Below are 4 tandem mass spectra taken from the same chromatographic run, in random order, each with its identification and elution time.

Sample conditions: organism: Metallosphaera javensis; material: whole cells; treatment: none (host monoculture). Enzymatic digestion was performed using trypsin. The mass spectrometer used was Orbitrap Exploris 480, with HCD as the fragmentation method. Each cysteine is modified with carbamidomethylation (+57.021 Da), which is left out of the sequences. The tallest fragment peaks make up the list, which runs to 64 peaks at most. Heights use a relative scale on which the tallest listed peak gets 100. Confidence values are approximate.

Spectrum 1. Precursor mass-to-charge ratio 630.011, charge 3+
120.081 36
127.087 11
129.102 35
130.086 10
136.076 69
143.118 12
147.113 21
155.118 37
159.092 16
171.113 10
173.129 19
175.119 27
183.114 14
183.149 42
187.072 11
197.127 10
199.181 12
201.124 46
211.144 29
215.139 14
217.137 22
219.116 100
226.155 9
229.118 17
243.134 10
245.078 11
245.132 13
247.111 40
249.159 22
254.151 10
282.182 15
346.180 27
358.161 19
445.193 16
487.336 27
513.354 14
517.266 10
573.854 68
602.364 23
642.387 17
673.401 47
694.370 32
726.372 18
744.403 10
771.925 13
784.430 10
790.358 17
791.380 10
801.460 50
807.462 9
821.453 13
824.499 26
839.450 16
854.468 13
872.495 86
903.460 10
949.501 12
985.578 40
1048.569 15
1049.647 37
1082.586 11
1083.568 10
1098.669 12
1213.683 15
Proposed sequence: M[+15.9949]VVSLEDLLAQADALRK, probability 0.99
Marked peaks: 129.10 = y1-H2O; 130.09 = y1-NH3; 147.11 = y1; 183.11 = b2-CH4SO; 219.12 = a2; 247.11 = b2; 282.18 = b3-CH4SO; 346.18 = b3; 358.16 = int LED; 445.19 = int SLED; 487.34 = y4; 602.36 = y5; 673.40 = y6; 726.37 = b7-CH4SO; 771.93 = y14^2+; 784.43 = y7-NH3; 790.36 = b7; 801.46 = y7; 839.45 = b8-CH4SO; 872.50 = y8; 903.46 = b8; 985.58 = y9; 1098.67 = y10; 1213.68 = y11
Recorded at 72.5 min

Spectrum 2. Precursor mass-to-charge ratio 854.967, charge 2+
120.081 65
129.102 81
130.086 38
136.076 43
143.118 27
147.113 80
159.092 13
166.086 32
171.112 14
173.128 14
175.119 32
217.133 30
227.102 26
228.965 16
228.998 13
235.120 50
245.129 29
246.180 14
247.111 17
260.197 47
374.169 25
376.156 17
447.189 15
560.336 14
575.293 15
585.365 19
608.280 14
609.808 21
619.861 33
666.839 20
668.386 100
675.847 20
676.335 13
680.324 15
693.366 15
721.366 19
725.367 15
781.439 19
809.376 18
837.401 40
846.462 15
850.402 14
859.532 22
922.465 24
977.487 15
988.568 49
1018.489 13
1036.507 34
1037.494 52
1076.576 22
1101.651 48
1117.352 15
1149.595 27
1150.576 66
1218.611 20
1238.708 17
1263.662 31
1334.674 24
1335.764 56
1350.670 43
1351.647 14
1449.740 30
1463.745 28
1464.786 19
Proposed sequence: FPEPHIESVLSNVIK, probability 0.99
Marked peaks: 120.08 = Imm-F; 129.10 = y1-H2O; 130.09 = y1-NH3; 147.11 = y1; 217.13 = a2; 227.10 = int PE; 235.12 = int PH; 245.13 = b2; 260.20 = y2; 374.17 = b3; 560.34 = y5; 575.29 = b10^2+; 608.28 = b5; 609.81 = b11-H2O^2+; 619.86 = y11^2+; 666.84 = b12-H2O^2+; 668.39 = y12^2+; 675.85 = b12^2+; 721.37 = b6; 725.37 = b13^2+; 781.44 = y14^2+; 846.46 = prec-NH3^2+; 850.40 = b7; 859.53 = y8; 988.57 = y9; 1018.49 = b9-H2O; 1036.51 = b9; 1101.65 = y10; 1149.60 = b10; 1218.61 = b11-H2O; 1238.71 = y11; 1335.76 = y12; 1350.67 = b12; 1449.74 = b13; 1464.79 = y13
Looks chimeric with: VM[+15.9949]EALLDLEETQFR, 2+, precursor 855.42. Ions: 175.12 = y1; 247.11 = b2; 376.16 = b3; 447.19 = b4; 809.38 = y6; 922.47 = y7; 1037.49 = y8; 1150.58 = y9; 1263.66 = y10; 1463.75 = y12
Recorded at 63.1 min

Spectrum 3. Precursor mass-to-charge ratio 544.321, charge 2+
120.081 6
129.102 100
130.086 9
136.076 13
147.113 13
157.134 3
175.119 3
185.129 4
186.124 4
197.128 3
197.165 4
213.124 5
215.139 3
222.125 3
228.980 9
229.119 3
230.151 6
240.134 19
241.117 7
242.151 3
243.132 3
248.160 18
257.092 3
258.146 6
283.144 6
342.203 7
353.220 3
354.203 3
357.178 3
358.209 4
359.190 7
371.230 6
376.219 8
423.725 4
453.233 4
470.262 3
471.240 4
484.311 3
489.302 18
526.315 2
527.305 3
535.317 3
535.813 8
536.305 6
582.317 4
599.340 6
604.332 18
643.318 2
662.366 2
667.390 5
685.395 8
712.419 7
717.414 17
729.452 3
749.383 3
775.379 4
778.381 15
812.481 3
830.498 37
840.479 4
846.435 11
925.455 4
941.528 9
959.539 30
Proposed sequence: KELLDLQTK, probability 0.99
Marked peaks: 129.10 = y1-H2O; 130.09 = y1-NH3; 147.11 = y1; 215.14 = int EL-CO; 229.12 = int LD; 230.15 = a2; 240.13 = b2-H2O; 241.12 = b2-NH3; 242.15 = int LQ; 243.13 = int EL; 248.16 = y2; 258.15 = b2; 342.20 = int LLD; 353.22 = b3-H2O; 354.20 = b3-NH3; 357.18 = int DLQ; 358.21 = y3-H2O; 359.19 = y3-NH3; 371.23 = b3; 376.22 = y3; 470.26 = int LDLQ; 484.31 = b4; 489.30 = y4; 535.32 = prec-H2O^2+; 535.81 = prec-NH3^2+; 582.32 = b5-NH3; 599.34 = b5; 604.33 = y5; 712.42 = b6; 717.41 = y6; 812.48 = y7-H2O; 830.50 = y7; 840.48 = b7; 941.53 = b8; 959.54 = y8
Recorded at 29.4 min

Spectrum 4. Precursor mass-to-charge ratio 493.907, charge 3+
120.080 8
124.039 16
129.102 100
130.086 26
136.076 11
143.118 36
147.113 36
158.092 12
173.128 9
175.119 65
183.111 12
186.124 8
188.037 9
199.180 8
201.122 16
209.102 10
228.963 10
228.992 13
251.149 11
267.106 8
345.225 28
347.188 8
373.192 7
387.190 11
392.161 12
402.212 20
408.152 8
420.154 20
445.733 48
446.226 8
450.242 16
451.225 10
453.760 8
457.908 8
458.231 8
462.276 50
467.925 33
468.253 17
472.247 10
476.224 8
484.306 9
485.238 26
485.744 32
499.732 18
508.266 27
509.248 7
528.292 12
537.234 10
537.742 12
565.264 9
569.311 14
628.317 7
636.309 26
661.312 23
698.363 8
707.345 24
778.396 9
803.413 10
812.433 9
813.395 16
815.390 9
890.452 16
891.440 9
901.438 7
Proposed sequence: HEQAAVHAADGFAR, probability 0.99
Marked peaks: 120.08 = Imm-F; 158.09 = y1-NH3; 175.12 = y1; 267.11 = b2; 387.19 = b7^2+; 450.24 = y4; 458.23 = b9^2+; 472.25 = y9^2+; 509.25 = a5; 537.23 = b5; 565.26 = y5; 636.31 = b6; 707.35 = y7
Recorded at 19.3 min